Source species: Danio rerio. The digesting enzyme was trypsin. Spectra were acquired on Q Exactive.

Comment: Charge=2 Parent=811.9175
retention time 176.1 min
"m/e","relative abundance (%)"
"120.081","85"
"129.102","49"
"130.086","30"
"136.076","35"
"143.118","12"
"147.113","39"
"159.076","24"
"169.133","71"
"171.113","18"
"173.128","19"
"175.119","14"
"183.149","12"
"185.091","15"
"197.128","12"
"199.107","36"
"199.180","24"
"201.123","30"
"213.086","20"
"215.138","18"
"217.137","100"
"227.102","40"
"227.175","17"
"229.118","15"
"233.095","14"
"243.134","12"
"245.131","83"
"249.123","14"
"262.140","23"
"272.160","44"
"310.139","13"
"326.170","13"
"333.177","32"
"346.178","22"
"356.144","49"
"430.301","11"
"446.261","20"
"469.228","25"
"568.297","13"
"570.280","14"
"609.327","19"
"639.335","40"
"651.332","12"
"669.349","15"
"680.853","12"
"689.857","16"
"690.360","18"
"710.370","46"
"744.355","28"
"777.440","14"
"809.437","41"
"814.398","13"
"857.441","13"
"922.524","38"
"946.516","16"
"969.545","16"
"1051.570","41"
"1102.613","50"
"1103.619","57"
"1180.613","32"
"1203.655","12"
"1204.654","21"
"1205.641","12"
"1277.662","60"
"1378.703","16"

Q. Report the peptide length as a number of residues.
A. 14 residues.

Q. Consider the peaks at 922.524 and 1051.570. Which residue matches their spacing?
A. The gap equals 129.046 and corresponds to glutamate (E), which has a residue mass of 129.043.

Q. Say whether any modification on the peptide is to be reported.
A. The answer is no.

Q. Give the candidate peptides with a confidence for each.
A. LMTPEEIVTYIADK (prob. 99%)

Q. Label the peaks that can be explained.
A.
y1-H2O 129.102
y1-NH3 130.086
imm Y 136.076
y1 147.113
internal-TP-CO 171.113
internal-VT-CO 173.128
internal-TP 199.107
internal-VT 201.123
internal-EI-CO 215.138
a2 217.137
internal-PE 227.102
internal-MT 233.095
internal-EI 243.134
b2 245.131
y2 262.140
y3 333.177
b3 346.178
internal-PEE 356.144
y4 446.261
internal-PEEI 469.228
internal-PEEIV 568.297
y5 609.327
y11++ 639.335
internal-PEEIVT 669.349
y12-H2O++ 680.853
y12++ 689.857
y12++ 13C 690.360
y6 710.370
y7 809.437
b7 814.398
y8 922.524
y9 1051.570
y10 1180.613
y11 1277.662
y12 1378.703
Probable second peptide in the scan: TGLFTPDLAFEAIVK (2+), giving b2 159.076, b3 272.160, y4 430.301, y10 1102.613, y11 1203.655